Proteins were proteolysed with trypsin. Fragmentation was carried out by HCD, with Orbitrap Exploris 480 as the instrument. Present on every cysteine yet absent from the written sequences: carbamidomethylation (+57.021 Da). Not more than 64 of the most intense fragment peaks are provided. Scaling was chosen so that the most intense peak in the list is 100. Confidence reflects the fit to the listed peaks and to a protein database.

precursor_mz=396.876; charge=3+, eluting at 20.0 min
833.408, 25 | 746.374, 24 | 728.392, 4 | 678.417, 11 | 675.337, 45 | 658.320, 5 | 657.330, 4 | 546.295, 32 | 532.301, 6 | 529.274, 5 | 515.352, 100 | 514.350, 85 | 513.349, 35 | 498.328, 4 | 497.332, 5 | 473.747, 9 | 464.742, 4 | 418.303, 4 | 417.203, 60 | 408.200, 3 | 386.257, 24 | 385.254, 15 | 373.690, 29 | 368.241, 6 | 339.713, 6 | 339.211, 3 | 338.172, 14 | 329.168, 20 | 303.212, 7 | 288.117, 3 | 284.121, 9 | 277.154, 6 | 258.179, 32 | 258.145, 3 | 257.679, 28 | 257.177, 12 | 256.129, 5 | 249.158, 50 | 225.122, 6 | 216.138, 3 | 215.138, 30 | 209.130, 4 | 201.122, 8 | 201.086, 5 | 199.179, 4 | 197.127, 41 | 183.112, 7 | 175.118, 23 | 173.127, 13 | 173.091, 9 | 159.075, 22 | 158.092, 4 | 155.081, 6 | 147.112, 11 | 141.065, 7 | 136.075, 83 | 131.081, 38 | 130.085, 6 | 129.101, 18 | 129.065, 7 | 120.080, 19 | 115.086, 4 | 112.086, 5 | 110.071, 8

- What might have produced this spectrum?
  ELLSAEENKR 99%

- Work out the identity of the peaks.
  175.118 = y1, 303.212 = y2, 209.130 = y3++, 546.295 = y4, 675.337 = y5, 338.172 = y5++, 746.374 = y6, 373.690 = y6++, 833.408 = y7, 417.203 = y7++, 473.747 = y8++, 158.092 = y1-NH3, 529.274 = y4-NH3, 657.330 = y5-H2O, 329.168 = y5-H2O++, 408.200 = y7-H2O++, 464.742 = y8-H2O++, 225.122 = b2-H2O, 215.138 = a2, 288.117 = internal SAE, 112.086 = imm R-NH3, 216.138 = a2 M+1

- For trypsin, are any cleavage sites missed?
  Missed after K9; count 1.

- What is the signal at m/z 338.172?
  The annotation at m/z 338.172 is y5++, which stands for the last 5 residues (EENKR), charge 2+.